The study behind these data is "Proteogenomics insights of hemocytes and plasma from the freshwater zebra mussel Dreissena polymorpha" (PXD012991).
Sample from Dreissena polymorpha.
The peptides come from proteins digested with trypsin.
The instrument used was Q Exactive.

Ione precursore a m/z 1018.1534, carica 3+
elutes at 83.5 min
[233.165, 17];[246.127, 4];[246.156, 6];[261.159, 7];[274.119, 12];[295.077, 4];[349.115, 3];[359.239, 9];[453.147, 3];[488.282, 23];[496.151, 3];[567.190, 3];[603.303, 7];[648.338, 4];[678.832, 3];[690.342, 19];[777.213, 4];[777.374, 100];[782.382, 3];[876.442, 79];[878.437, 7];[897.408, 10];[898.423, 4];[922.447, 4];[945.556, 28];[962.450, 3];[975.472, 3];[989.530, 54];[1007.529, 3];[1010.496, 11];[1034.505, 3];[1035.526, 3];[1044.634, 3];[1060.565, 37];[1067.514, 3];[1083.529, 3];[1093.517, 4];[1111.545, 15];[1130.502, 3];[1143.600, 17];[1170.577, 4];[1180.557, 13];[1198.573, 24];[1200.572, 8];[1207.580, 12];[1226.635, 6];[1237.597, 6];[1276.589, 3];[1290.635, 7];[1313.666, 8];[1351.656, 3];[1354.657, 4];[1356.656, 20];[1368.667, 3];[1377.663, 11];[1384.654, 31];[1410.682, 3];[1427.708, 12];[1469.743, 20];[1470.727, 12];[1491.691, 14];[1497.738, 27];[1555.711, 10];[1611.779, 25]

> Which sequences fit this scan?
FLSDYRDLTSWINSM[Oxidation]M[Oxidation]ALVSSDELAR (confidence 99%)

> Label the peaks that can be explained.
a2 233.165
y2 246.156
b2 261.159
int. SW 274.119
int. M[Oxidation]M[Oxidation] 295.077
int. NSM[Oxidation] 349.115
y3 359.239
int. SM[Oxidation]M[Oxidation]A 453.147
y4 488.282
int. NSM[Oxidation]M[Oxidation] 496.151
y5 603.303
y6 690.342
y7 777.374
b6 782.382
y8 876.442
b7 897.408
y17-H2O++ 962.450
y9 989.530
b8 1010.496
y10 1060.565
b9 1111.545
y11-CH4SO 1143.600
a10 1170.577
b10-H2O 1180.557
b10 1198.573
y12-CH4SO 1290.635
a11 1356.656
y13-CH4SO 1377.663
b11 1384.654
a12 1469.743
b12 1497.738
y14 1555.711
b13 1611.779

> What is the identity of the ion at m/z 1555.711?
The peak at m/z 1555.711 is the ion y14, which here means the last 14 residues (NSMMALVSSDELAR), charge 1+.

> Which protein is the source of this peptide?
SH3 domain-containing protein (DPMN_194384, A0A9D3XYY4), residues 997 to 1022; number of other genes with the same peptide: 1.